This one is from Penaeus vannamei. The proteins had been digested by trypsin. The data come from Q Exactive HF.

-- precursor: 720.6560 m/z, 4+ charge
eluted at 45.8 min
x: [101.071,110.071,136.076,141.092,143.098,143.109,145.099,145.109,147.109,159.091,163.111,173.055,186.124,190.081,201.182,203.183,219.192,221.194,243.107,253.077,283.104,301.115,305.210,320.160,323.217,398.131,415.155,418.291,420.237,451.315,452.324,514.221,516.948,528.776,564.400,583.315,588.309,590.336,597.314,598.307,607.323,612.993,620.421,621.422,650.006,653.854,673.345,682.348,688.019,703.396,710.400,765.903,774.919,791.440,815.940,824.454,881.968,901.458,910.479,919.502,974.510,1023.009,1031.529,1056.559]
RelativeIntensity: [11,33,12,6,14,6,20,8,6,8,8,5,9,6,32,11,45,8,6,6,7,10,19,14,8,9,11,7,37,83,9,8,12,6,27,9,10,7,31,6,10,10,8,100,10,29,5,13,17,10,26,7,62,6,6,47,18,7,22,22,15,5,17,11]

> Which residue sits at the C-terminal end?
Lysine, i.e. K.

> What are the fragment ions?
451.32	y1 +K(+304.21)
564.40	y2 +L
621.42	y3 +G
420.24	b1 +(+304.21)-N(+0.98)
590.34	b3 +GL
919.50	b6 +LTD
1056.56	b7 +H
528.78	b7(2+)
597.31	b8(2+) +H
653.85	b9(2+) +L
710.40	b10(2+) +L
774.92	b11(2+) +E
516.95	b11(3+)
824.45	b12(2+) +V
588.31	b8-H2O(2+)
765.90	b11-H2O(2+)
815.94	b12-NH3(2+)
901.46	b14-NH3(2+)
243.11	QN internal
101.07	immonium Q
110.07	immonium H
305.21	intact tag

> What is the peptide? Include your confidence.
#1 (+304.21)-N(+0.98)GLLTDHHLLEVNGQNVVGLK(+304.21) (0.99)

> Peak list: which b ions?
b1, b3, b6, b7, b8, b9, b10, b11 and b12.